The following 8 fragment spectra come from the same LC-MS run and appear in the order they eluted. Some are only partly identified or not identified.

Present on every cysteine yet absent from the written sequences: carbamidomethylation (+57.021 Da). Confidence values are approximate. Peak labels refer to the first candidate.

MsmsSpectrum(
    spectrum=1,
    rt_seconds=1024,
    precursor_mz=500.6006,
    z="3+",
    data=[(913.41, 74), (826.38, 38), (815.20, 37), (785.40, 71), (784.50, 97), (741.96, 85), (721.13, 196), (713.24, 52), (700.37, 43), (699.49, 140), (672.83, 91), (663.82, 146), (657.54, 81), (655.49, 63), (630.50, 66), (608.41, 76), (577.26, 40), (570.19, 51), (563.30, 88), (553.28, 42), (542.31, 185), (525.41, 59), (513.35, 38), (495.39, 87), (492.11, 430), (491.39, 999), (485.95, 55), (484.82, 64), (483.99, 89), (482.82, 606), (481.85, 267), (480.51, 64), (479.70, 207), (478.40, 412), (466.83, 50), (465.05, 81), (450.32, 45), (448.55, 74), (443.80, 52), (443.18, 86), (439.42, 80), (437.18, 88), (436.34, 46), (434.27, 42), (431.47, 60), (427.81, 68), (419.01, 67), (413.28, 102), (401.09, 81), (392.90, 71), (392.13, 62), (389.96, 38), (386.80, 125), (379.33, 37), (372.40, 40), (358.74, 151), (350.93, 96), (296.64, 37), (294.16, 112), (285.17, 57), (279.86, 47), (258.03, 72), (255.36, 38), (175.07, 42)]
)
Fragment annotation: y1+ = 175.07 | y4++ = 294.16 | y5++ = 358.74 | y7++ = 479.70 | y9++ = 608.41 | y10++ = 672.83 | b3+ = 413.28 | b4+ = 542.31 | b5+ = 655.49 | b6+ = 784.50 | b6++ = 392.90 | b7+ = 913.41
Peptide candidates: {"RQQELEEQRQR": "95%"}
Elemental formula: C59H102N24O22
Theoretical neutral mass: 1498.7601 Da

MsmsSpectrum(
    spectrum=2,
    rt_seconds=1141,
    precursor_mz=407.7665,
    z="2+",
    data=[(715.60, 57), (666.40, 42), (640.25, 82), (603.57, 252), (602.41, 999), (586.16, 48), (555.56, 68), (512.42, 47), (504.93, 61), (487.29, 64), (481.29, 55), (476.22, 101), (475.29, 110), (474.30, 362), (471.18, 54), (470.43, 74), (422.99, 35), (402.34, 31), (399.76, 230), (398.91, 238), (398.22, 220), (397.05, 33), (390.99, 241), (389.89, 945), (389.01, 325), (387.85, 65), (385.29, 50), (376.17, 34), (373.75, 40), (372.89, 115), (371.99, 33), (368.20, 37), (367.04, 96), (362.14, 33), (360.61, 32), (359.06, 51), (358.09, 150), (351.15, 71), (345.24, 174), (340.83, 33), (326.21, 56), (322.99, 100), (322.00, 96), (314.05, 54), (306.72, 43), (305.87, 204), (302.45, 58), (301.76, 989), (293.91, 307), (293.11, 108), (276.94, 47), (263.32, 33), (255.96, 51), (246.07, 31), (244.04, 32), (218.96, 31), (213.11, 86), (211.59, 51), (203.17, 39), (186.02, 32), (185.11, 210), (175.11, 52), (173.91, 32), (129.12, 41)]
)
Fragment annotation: y1+ = 175.11 | y3+ = 345.24 | y4+ = 474.30 | y5+ = 602.41 | y5++ = 301.76 | b2+ = 213.11 | b4+ = 470.43 | a2+ = 185.11 | p-H2O++ = 398.91 | y4+ isotope = 475.29 | y5+ isotope = 603.57
Peptide candidates: {"VIKEVAR": "90%"}
Elemental formula: C36H67N11O10
Theoretical neutral mass: 813.5072 Da

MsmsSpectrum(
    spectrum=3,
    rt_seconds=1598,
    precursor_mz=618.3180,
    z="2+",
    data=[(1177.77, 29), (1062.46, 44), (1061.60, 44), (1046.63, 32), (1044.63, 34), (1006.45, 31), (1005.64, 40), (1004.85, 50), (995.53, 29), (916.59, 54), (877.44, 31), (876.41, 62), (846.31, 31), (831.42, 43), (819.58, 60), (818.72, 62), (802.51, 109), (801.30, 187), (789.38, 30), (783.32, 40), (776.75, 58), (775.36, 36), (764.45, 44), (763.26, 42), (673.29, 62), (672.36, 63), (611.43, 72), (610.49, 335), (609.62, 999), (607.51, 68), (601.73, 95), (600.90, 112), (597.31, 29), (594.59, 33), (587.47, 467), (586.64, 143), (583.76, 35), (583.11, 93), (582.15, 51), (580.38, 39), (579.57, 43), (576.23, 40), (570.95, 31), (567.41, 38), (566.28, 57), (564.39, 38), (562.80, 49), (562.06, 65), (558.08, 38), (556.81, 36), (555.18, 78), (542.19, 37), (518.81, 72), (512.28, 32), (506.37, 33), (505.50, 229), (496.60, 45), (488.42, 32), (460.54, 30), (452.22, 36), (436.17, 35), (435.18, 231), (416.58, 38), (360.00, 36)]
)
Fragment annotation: y6+ = 672.36 | y7+ = 801.30 | b3+ = 435.18 | b6+ = 763.26 | b7+ = 876.41 | y7-H2O+ = 783.32 | y9-NH3+ = 1062.46 | p-H2O++ = 609.62 | b3+ isotope = 436.17 | b7+ isotope = 877.44
Peptide candidates: {"RYDEQALQGR": "90%"}
Elemental formula: C51H82N18O18
Theoretical neutral mass: 1234.6054 Da

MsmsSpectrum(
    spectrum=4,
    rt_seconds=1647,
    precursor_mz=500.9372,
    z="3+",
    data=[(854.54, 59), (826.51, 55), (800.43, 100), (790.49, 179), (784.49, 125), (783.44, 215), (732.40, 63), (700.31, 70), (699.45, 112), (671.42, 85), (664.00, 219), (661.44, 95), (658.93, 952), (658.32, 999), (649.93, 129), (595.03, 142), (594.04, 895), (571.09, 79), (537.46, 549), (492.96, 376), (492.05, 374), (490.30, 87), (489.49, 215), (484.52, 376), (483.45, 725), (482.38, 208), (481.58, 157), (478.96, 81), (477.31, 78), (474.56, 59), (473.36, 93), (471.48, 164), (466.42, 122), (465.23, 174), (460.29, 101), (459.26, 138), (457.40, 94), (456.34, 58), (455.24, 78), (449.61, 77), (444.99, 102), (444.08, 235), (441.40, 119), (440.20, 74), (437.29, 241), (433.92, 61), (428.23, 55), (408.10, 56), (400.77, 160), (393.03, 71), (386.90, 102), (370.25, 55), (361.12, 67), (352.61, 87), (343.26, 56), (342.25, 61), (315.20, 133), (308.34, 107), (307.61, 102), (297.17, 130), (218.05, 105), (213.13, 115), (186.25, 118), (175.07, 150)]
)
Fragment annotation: y1+ = 175.07 | y3+ = 361.12 | y8++ = 437.29 | y10++ = 537.46 | y11++ = 594.04 | y12++ = 658.32 | b2+ = 186.25 | b3+ = 315.20 | b4+ = 428.23 | b11++ = 571.09 | b13++ = 664.00 | y4-NH3+ = 459.26 | y9-H2O++ = 492.96 | b3-H2O+ = 297.17
Peptide candidates: {"GKELAEGIRADADR": "95%"}
Elemental formula: C61H105N21O23
Theoretical neutral mass: 1499.7692 Da

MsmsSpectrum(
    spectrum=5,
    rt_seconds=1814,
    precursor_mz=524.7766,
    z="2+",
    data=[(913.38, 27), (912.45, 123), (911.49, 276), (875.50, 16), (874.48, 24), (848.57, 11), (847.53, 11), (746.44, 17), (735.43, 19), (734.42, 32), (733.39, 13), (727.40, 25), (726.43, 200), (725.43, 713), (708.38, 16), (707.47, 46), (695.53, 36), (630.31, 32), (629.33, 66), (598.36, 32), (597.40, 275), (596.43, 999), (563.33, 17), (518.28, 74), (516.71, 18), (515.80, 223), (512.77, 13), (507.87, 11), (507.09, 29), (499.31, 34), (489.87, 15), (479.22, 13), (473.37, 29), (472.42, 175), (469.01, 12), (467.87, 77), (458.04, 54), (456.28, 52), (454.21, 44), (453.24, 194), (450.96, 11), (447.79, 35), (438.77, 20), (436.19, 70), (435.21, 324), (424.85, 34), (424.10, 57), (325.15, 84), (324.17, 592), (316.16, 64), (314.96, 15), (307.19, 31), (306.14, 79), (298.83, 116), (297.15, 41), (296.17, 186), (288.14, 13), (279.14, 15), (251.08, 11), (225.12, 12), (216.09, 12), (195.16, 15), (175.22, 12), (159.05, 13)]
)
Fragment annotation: y4+ = 499.31 | y5+ = 596.43 | y5++ = 298.83 | y6+ = 725.43 | y7+ = 911.49 | y7++ = 456.28 | b2+ = 324.17 | b3+ = 453.24 | b6+ = 746.44 | b7+ = 874.48 | y6-H2O+ = 707.47 | b2-H2O+ = 306.14 | b3-H2O+ = 435.21 | b5-H2O+ = 629.33 | a2+ = 296.17 | p-H2O++ = 515.80 | b3+ isotope = 454.21 | y5+ isotope = 597.40 | y6+ isotope = 726.43 | b7+ isotope = 875.50 | y7+ isotope = 912.45
Peptide candidates: {"HWEPPVQR": "95%"}
Elemental formula: C48H69N15O12
Theoretical neutral mass: 1047.5250 Da

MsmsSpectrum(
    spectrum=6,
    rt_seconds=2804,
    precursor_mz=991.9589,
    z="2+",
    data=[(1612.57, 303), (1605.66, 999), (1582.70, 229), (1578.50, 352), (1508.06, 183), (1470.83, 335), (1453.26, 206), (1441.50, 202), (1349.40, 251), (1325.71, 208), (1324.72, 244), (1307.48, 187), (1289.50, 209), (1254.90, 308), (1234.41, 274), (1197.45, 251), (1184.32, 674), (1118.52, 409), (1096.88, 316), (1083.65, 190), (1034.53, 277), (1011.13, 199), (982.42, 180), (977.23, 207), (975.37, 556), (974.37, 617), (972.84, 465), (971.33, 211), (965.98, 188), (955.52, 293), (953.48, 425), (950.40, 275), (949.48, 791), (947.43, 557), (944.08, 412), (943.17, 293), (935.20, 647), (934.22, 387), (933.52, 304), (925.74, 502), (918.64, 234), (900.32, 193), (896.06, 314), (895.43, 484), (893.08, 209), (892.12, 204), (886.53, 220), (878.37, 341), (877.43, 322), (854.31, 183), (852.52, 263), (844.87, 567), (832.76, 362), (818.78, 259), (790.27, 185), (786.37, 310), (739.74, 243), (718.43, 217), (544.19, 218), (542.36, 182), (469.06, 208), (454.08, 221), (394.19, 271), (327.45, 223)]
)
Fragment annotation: y9+ = 1034.53 | y10+ = 1197.45 | y13+ = 1582.70 | b7+ = 786.37 | b8+ = 949.48 | b14+ = 1605.66 | b16++ or y16-H2O++ = 918.64 | b8+ isotope = 950.40
Peptide candidates: {"ESLAQTRYPTDDEVTEE": "65%"}

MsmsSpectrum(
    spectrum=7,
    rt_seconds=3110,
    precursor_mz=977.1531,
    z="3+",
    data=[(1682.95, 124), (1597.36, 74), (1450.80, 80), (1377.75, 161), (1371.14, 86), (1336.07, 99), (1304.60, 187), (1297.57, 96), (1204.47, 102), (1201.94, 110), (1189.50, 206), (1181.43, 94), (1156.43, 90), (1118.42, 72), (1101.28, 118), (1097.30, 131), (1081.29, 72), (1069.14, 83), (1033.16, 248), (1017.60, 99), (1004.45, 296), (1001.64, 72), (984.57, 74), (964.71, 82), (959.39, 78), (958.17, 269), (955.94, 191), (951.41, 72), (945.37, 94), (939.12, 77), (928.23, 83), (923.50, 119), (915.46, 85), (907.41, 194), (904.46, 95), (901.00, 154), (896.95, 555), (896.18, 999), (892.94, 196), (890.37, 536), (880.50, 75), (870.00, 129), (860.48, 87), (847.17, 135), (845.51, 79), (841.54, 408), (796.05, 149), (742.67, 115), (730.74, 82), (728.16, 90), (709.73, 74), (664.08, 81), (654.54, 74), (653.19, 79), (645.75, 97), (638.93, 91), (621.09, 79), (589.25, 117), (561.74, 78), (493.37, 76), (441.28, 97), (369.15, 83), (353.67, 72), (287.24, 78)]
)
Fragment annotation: -
Peptide candidates: not identified

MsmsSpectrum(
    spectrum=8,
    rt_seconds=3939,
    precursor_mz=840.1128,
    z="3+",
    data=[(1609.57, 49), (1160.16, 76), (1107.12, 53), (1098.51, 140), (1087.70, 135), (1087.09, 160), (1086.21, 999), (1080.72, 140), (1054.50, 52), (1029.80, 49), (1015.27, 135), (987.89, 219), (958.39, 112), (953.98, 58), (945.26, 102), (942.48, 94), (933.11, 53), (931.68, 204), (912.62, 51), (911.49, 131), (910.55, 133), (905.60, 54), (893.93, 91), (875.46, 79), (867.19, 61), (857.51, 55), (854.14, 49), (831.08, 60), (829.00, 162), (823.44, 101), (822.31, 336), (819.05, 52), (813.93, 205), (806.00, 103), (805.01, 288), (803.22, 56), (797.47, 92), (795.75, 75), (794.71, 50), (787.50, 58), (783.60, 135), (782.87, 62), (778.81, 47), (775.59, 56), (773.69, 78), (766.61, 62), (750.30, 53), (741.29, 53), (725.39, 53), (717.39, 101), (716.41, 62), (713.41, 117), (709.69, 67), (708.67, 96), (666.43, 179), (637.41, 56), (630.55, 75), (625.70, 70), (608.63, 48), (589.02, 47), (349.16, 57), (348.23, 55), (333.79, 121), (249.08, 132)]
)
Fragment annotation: -
Peptide candidates: no peptide assigned

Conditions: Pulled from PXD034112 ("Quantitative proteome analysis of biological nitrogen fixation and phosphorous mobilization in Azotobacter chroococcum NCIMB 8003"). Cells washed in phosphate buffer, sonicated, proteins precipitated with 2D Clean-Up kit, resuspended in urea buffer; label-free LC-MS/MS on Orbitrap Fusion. Recorded for this sample: organism: Azotobacter chroococcum; strain: NCIMB 8003; material: cells. The digestion used trypsin. Data were collected with CID fragmentation on Orbitrap Fusion. Fragments were measured at unit resolution, so match them within 0.5 m/z.